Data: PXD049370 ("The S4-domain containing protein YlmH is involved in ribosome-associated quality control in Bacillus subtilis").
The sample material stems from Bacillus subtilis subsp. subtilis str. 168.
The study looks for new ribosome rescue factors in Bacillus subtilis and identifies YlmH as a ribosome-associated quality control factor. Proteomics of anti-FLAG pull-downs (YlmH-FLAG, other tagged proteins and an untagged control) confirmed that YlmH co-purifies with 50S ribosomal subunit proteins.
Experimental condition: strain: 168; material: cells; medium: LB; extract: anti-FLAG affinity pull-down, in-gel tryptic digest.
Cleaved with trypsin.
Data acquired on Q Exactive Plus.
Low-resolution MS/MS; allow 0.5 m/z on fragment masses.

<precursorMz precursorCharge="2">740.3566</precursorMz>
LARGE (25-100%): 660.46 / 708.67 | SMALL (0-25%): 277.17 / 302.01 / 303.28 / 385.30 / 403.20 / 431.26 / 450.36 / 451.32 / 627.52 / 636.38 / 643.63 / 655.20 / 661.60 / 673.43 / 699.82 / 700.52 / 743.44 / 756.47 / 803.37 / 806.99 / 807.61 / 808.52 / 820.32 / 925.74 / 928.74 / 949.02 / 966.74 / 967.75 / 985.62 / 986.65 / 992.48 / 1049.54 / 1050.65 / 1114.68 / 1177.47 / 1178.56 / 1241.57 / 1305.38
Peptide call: PGFEGGQM(+15.99)PLFQR
Conf.: 99%
Lower-ranked matches: none found
Formula: C66H98N18O19S
Mass error: +0.7 ppm
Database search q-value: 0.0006
Protein match: Large ribosomal subunit protein uL15 (rplO, P19946)
Precursor neutral mass: 1478.699 Da
Residues the ladder does not order: P1-F3, G6-Q7, P9-L10, Q12-R13
Ions assigned: 302.01 [b3] | 303.28 [y2] | 403.20 [a4] | 431.26 [b4] | 450.36 [y3] | 451.32 [y3 13C] | 655.20 [b7-H2O] | 660.46 [y5] | 661.60 [y5 13C] | 673.43 [b7] | 803.37 [b8-NH3] | 807.61 [y6] | 808.52 [y6 13C] | 820.32 [b8] | 992.48 [y8] | 1049.54 [y9] | 1050.65 [y9 13C] | 1177.47 [b11] | 1178.56 [y10]